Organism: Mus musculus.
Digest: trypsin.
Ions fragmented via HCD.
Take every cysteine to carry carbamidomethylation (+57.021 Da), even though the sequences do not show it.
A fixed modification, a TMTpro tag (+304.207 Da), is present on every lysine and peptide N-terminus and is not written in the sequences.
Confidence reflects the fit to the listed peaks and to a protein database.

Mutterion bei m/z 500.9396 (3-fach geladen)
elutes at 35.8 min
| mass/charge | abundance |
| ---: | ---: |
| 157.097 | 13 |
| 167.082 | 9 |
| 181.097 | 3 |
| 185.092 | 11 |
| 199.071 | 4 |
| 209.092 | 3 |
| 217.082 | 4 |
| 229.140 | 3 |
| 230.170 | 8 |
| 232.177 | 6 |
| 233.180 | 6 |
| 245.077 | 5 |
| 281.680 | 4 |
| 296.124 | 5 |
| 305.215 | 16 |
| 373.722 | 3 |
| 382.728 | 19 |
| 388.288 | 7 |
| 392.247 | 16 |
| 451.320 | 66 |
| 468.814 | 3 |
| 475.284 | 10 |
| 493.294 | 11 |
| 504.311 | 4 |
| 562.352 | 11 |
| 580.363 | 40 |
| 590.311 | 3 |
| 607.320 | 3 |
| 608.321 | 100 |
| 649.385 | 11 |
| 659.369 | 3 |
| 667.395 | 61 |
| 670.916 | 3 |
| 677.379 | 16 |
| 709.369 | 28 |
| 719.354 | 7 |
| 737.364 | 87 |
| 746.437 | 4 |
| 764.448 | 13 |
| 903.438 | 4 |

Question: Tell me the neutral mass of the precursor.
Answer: 1499.797 Da; that is (m/z − 1.00728) times 3.

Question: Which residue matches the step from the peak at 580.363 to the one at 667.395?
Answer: It works out to 87.032, which fits serine (S) (residue mass 87.032).

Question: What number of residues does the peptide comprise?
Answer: Length: 8 residues.

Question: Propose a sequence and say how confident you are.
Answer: {"STDEPSEK": "99%"}

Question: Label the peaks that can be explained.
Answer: 608.321 b3; 737.364 b4; 451.320 y1; 667.395 y3; 580.363 y2; 709.369 a4; 382.728 y4^2; 392.247 b1; 305.215 intact tag; 764.448 y4; 157.097 int PS-CO; 562.352 y2-H2O; 493.294 b2; 185.092 int PS; 649.385 y3-H2O; 475.284 b2-H2O; 167.082 int PS-H2O; 719.354 b4-H2O; 245.077 int DE; 903.438 b6-H2O; 217.082 int TD; 281.680 y2-H2O^2; 746.437 y4-H2O; 199.071 int TD-H2O; 590.311 b3-H2O; 373.722 y4-H2O^2

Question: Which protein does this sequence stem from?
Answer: Fructose-1,6-bisphosphatase 1 (Fbp1, Q9QXD6), residues 144 to 151.

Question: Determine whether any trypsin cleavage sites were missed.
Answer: Zero.

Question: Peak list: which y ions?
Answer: y1, y2, y3 and y4.